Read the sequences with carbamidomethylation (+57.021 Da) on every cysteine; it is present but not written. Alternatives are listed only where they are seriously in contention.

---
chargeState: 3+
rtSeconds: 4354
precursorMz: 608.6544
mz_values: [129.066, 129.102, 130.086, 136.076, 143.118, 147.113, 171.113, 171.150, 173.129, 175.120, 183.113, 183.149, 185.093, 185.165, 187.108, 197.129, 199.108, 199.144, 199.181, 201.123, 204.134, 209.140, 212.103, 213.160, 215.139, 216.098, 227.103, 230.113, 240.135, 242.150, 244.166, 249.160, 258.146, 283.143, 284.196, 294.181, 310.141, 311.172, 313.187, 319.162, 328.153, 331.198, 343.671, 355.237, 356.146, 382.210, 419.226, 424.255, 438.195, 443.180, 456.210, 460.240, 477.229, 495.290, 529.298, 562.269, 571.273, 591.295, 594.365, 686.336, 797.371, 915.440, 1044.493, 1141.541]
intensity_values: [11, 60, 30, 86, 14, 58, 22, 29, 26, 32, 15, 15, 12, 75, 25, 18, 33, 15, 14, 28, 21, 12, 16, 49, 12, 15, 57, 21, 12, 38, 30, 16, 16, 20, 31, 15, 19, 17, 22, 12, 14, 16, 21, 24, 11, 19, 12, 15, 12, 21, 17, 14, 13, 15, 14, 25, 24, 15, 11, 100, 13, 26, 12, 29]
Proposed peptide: IVAAVASAPETQPEESPK
Estimated confidence: secure, 99%
Modifications: none
Theoretical neutral mass: 1822.9313 Da
Precursor mass error: +5.5 ppm
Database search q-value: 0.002
Protein match: 32 kDa GBP (lec-2, Q20684)
Position in protein: 943-960
Measured neutral mass: 1822.941 Da
Peak labels: y1 at 147.11; y2 at 244.17; y3 at 331.20; y4 at 460.24; y6 at 686.34; y6++ at 343.67; y8 at 915.44; y9 at 1044.49; y10 at 1141.54; y10++ at 571.27; b2 at 213.16; b3 at 284.20; b4 at 355.24; y1-H2O at 129.10; y1-NH3 at 130.09; y3-H2O at 313.19; y7-NH3 at 797.37; y10-H2O++ at 562.27; b7-H2O at 594.37; a2 at 185.17; int ASA-H2O at 212.10; int ASA at 230.11; int VAS-H2O at 240.14; int VAA at 242.15; int VAS at 258.15; int PET-H2O at 310.14; int PET at 328.15; int PEE at 356.15; int PEES at 443.18; int PETQ at 456.21

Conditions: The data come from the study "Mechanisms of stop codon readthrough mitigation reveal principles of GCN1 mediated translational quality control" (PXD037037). The study's record names Caenorhabditis elegans and Homo sapiens. Digestion was done with trypsin. Mass spectrometer: Q Exactive HF. Fragmentation method: HCD.